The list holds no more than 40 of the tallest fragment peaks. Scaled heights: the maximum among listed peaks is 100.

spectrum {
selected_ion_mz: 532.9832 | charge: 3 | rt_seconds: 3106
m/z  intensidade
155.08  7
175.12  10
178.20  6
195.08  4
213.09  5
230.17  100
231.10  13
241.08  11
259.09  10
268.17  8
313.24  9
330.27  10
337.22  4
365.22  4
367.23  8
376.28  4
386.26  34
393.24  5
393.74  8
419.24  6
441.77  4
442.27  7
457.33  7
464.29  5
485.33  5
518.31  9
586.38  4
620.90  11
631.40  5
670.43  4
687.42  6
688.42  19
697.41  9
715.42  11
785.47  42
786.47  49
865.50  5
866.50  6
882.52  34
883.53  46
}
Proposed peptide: EEVK(tmt)PPGIVIMR
Conf.: almost certain, 99%
Matched intensity: 60%
From protein: Phytanoyl-CoA dioxygenase, peroxisomal (Phyh, O35386)
Species: Mus musculus
Stretches of unproven order: V3-K4, I10-M11
Matched peaks: 175.12: y1, 230.17: intact tag, 231.10: a2, 241.08: b2-H2O, 259.09: b2, 268.17: int(PGI), 365.22: int(PPGI), 367.23: int(PGIV), 393.24: y7 2+, 419.24: y3, 441.77: y8 2+, 464.29: int(PPGIV), 518.31: y4, 586.38: int(EVK(tmt)), 631.40: y5, 687.42: a4, 688.42: y6, 697.41: b4-H2O, 715.42: b4, 785.47: y7, 865.50: y8-NH3, 866.50: y8-NH3 M+1, 882.52: y8

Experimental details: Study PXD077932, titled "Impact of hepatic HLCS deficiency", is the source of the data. This one is from Mus musculus. Recorded for this sample: run type: fraction series; material: liver; genotype: Hlcs floxed; time: 24 h fasted; tmt mix: eGFP-injected control and iCre-injected Hlcs liver knockout; fraction: 14. Cleaved with trypsin. Fragment spectra were generated by HCD and measured on Orbitrap Fusion Lumos.